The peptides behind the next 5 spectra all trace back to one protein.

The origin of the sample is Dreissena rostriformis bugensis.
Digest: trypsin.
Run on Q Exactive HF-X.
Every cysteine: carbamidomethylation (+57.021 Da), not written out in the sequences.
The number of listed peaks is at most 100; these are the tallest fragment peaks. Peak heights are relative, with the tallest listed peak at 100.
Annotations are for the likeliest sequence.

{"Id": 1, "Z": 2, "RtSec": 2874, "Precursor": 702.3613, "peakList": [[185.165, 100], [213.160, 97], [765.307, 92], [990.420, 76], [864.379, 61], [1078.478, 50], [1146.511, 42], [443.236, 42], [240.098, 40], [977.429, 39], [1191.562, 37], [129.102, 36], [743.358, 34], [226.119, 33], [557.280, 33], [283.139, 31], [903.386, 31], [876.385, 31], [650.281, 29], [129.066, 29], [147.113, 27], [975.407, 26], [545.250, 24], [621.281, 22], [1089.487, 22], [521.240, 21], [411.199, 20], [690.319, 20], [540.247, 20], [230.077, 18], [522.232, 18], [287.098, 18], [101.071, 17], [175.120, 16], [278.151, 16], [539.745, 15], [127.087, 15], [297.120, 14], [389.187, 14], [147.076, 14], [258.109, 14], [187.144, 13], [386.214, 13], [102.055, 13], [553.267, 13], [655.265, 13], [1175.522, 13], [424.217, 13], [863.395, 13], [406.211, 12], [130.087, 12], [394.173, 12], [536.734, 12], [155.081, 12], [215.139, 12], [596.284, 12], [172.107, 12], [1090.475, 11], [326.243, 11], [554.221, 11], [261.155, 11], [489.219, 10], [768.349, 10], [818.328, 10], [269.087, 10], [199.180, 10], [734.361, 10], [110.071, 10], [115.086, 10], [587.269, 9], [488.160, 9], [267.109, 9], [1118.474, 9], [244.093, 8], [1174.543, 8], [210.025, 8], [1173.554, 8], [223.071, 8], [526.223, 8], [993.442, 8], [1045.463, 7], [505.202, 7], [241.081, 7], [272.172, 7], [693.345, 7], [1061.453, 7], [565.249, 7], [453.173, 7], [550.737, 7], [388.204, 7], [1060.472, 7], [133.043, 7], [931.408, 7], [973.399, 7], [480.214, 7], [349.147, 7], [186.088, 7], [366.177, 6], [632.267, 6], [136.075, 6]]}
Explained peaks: y1 +K = 147.113, y2 +N = 261.155, y3 +Y = 424.217, y4 +E = 553.267, y5 +H = 690.319, y7 +GE = 876.385, y8 +T = 977.429, y8(2+) = 489.219, y9 +T = 1078.478, y9(2+) = 539.745, y10 +L = 1191.562, y10(2+) = 596.284, b2 +VL = 213.160, b3 +L = 326.243, y1-H2O = 129.102, y1-NH3 = 130.087, y3-H2O = 406.211, y8-H2O(2+) = 480.214, y9-H2O = 1060.472, y9-NH3 = 1061.453, y10-H2O = 1173.554, y10-NH3 = 1174.543, a2 = 185.165, int. GEHE = 453.173, E immonium = 102.055, H immonium = 110.071, Y immonium = 136.075, y9(2+) 13C = 540.247
Hits:
1) VLLTTGEHEYNK | 99%

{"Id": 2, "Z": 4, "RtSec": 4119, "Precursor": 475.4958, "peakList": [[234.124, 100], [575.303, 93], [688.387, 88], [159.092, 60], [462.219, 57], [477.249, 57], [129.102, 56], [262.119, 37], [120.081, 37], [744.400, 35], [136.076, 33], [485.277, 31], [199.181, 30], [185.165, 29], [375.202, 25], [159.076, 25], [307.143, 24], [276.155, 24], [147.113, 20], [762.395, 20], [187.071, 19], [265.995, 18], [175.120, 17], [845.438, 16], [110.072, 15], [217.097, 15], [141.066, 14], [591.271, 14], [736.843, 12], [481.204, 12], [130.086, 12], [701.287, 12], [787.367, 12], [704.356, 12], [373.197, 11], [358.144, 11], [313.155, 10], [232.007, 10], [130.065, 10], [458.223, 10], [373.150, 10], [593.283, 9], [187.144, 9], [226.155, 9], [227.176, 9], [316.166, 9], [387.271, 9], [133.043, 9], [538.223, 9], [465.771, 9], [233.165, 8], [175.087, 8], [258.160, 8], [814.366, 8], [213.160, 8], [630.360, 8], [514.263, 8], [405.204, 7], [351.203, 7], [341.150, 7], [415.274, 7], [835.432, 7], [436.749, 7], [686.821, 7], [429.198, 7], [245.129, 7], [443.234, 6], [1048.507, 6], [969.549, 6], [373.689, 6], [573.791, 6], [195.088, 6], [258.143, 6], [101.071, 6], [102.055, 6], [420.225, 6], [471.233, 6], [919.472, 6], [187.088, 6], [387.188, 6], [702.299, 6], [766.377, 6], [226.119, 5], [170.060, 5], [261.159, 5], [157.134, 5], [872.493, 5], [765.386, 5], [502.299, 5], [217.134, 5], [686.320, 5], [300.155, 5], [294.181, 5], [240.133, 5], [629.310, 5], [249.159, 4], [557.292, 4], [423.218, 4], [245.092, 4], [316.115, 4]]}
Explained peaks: y1 +K = 147.113, y2 +F = 294.181, y3 +G = 351.203, y4 +Y = 514.263, y7 +YNK = 919.472, y8 +E = 1048.507, y9(2+) +H = 593.283, y11(2+) +GE = 686.320, y12(2+) +T = 736.843, y13(2+) +T = 787.367, b2 +VL = 213.160, b11(2+) = 629.310, y1-H2O = 129.102, y1-NH3 = 130.086, b13-NH3(2+) = 766.377, a2 = 185.165, E immonium = 102.055, H immonium = 110.072, F immonium = 120.081, Y immonium = 136.076, y11(2+) 13C = 686.821
Hits:
1) VLLTTGEHEYNKYGFK | 99%

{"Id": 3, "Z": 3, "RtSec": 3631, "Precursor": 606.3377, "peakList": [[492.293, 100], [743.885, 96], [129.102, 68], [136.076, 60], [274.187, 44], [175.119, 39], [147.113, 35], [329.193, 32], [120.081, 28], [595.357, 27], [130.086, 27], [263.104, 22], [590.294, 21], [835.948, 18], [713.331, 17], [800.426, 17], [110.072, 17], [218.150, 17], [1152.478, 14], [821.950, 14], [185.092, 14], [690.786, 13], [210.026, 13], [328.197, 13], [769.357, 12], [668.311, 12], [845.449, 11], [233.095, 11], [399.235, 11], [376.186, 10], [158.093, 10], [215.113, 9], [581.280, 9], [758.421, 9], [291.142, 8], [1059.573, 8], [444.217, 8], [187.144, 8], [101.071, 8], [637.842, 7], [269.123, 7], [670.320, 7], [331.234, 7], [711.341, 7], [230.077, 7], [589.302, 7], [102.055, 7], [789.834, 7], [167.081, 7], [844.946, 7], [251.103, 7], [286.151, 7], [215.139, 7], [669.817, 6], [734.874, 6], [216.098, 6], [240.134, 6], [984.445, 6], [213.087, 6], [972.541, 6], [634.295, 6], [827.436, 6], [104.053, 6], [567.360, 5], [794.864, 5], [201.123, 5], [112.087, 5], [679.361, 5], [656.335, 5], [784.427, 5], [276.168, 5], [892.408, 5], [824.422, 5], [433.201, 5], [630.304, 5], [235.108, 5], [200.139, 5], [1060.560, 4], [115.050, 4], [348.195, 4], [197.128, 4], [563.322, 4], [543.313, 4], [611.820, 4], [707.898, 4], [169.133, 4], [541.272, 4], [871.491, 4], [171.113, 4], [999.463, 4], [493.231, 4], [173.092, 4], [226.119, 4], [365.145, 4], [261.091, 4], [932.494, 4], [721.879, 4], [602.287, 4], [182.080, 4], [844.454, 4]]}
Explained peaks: y1 +K = 147.113, y2 +A = 218.150, y3 +I = 331.234, y5 +PD = 543.313, y8 +TAR = 871.491, y9 +T = 972.541, y10 +S = 1059.573, y11(2+) +Y = 611.820, y15(3+) = 563.322, b2 +ER = 286.151, b3 +L = 399.235, b5 +PV = 595.357, b6 +Y = 758.421, b7 +S = 845.449, b11(2+) = 637.842, b13(2+) +PD = 743.885, b14(2+) +I = 800.426, b15(2+) +A = 835.948, y1-H2O = 129.102, y1-NH3 = 130.086, y2-H2O = 200.139, y2-NH3 = 201.123, b2-NH3 = 269.123, b4-NH3(2+) = 240.134, b7-H2O = 827.436, b13-H2O(2+) = 734.874, a1 = 102.055, a5 = 567.360, int. TAR = 329.193, R-NH3 immonium = 112.087, Y immonium = 136.076
Hits:
1) ERLPVYSTTARPDIAK | 99%

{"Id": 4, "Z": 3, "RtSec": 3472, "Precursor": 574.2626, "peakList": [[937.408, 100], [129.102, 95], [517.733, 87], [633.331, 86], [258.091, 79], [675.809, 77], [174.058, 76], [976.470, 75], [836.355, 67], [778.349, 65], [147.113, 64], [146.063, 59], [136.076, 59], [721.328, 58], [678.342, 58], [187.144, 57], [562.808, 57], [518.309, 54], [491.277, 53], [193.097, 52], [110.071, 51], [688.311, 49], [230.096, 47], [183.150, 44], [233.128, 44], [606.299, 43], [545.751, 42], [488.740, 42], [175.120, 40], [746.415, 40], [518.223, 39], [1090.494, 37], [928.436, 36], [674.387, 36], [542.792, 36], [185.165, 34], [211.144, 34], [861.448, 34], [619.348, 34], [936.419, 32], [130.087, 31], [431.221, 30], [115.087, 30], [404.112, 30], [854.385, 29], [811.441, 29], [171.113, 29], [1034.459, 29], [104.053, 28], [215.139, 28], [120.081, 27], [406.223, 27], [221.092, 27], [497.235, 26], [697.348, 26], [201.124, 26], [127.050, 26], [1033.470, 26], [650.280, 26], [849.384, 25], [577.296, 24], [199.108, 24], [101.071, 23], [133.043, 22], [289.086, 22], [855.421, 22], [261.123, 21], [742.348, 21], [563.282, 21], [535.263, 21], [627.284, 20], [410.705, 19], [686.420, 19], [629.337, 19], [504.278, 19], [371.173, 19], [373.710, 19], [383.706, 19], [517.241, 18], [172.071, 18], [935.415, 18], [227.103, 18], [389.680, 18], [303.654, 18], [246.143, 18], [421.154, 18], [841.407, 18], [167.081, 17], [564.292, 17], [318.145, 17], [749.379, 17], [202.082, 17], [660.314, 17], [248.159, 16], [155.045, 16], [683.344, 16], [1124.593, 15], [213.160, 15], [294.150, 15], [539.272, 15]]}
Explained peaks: y1 +K = 147.113, y4 +GMR = 491.277, y4(2+) = 246.143, y5 +D = 606.299, y5(2+) = 303.654, y6 +D = 721.328, y7 +G = 778.349, y7(2+) = 389.680, y8 +A = 849.384, y9 +S = 936.419, y10 +P = 1033.470, y10(2+) = 517.241, y11 +G = 1090.494, y11(2+) = 545.751, y12(2+) +Y = 627.284, y13(2+) +P = 675.809, b2 +IP = 211.144, b3 +C = 371.173, b6 +PYG = 688.311, y1-H2O = 129.102, y1-NH3 = 130.087, b8-H2O = 854.385, a2 = 183.150, a6 = 660.314, int. PYG = 318.145, int. CPY = 421.154, M immonium = 104.053, C(cam) immonium = 133.043, Y immonium = 136.076
Hits:
1) IPCPYGPSAGDDGMRK | 99%

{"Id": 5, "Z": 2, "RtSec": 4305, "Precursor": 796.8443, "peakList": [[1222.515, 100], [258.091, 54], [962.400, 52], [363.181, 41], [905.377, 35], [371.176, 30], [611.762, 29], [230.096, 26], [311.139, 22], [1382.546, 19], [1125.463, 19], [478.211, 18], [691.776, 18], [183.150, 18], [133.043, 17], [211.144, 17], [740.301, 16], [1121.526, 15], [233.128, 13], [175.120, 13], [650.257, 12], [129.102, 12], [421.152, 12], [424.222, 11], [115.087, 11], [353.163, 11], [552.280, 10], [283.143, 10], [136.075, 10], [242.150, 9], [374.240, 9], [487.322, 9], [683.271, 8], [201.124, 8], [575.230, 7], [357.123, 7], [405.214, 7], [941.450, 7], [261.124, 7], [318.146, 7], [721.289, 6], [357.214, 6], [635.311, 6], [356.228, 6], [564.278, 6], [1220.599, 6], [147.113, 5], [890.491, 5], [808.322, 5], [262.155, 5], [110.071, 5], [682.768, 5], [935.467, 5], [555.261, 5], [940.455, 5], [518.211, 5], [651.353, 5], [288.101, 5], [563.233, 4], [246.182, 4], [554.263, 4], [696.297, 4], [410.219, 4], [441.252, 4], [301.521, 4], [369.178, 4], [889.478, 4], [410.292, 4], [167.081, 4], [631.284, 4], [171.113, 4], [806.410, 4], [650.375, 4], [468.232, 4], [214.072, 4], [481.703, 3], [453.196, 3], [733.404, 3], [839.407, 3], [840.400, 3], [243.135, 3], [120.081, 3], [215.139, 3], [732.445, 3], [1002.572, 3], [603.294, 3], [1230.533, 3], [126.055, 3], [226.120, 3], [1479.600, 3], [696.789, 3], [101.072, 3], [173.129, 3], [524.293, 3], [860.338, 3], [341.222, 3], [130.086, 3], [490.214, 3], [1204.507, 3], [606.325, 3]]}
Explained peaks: y1 +R = 175.120, y3 +GM = 363.181, y4 +D = 478.211, y6 +GD = 650.257, y7 +A = 721.289, y8 +S = 808.322, y9 +P = 905.377, y9(2+) = 453.196, y10 +G = 962.400, y10(2+) = 481.703, y11 +Y = 1125.463, y11(2+) = 563.233, y12 +P = 1222.515, y12(2+) = 611.762, y13 +C = 1382.546, y13(2+) = 691.776, y14 +P = 1479.600, y14(2+) = 740.301, b2 +IP = 211.144, b3 +C = 371.176, b4 +P = 468.232, y5-H2O = 575.230, y12-H2O = 1204.507, y13-H2O(2+) = 682.768, b3-H2O = 353.163, a2 = 183.150, int. PC-CO = 230.096, int. PY-CO = 233.128, int. PC = 258.091, int. PY = 261.124, int. PYG = 318.146, int. CPY = 421.152, C(cam) immonium = 133.043, Y immonium = 136.075, y13-H2O(2+) 13C = 683.271
Hits:
1) IPCPYGPSAGDDGMR | 99%

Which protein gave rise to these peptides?
Mandelate racemase/muconate lactonizing enzyme C-terminal domain-containing protein (DPMN_032299, A0A9D4M4F7, Dreissena polymorpha).

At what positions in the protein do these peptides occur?
ERLPVYSTTARPDIAK (164-179), IPCPYGPSAGDDGMR (188-202), IPCPYGPSAGDDGMRK (188-203), VLLTTGEHEYNK (273-284), VLLTTGEHEYNKYGFK (273-288).

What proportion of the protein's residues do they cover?
The covered part amounts to 48 of 427 residues (11%).